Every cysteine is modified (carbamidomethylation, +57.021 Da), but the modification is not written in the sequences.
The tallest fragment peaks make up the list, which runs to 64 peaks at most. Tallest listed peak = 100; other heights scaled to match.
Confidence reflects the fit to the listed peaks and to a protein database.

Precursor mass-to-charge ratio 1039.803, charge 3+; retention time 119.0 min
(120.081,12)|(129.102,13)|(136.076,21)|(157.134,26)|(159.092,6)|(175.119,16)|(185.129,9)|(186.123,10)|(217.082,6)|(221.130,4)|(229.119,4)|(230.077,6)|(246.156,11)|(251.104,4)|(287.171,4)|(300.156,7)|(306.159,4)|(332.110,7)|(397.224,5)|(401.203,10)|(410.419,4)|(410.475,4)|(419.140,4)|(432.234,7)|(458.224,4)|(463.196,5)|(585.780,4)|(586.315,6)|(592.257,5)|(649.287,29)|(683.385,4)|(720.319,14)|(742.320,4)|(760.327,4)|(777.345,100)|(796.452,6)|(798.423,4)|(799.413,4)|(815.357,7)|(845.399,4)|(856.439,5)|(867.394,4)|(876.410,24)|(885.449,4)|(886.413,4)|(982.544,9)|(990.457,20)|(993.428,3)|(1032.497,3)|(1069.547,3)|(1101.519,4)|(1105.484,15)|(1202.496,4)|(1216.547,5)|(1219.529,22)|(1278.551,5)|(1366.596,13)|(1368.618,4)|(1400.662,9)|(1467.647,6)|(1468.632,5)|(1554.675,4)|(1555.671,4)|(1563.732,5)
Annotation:
175.119,y1
246.156,y2
432.234,y3
649.287,y5
720.319,y6
777.345,y7
876.410,y8
990.457,y9
1105.484,y10
1219.529,y11
1366.596,y12
1467.647,y13
1554.675,y14
185.129,b2
300.156,b3
401.203,b4
458.224,b5
586.315,b6
796.452,b8
982.544,b9
1400.662,b13
1563.732,b14
760.327,y7-NH3
1202.496,y11-NH3
867.394,b16-H2O++
157.134,a2
186.123,GK internal
217.082,DT internal
229.119,ID internal
230.077,ND internal
251.104,YS internal
287.171,TGK internal
332.110,SED internal
397.224,PLW internal
419.140,SSED internal
120.081,immonium F
136.076,immonium Y
159.092,immonium W
1555.671,y14 13C
Sequences that fit: {"AIDTGKPLWSSEDYSTFNDNVGAGCWAR": "secure"}
Modified residues: only the fixed ones; Molecular formula: C136H197N37O46S; Theoretical neutral mass: 3116.3934 Da; Intensity explained: 81%; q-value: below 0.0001; Observed mass: 3116.387 Da; Stretches of unproven order: A1-I2, P7-L8, S10-D13, G24-C25

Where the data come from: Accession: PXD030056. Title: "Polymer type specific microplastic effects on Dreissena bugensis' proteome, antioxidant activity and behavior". This sample is of Dreissena rostriformis bugensis origin. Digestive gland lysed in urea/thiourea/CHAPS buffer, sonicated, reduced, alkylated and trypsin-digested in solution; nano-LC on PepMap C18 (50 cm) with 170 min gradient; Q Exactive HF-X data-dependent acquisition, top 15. Digestion enzyme: trypsin. Analysis was carried out on Q Exactive HF-X.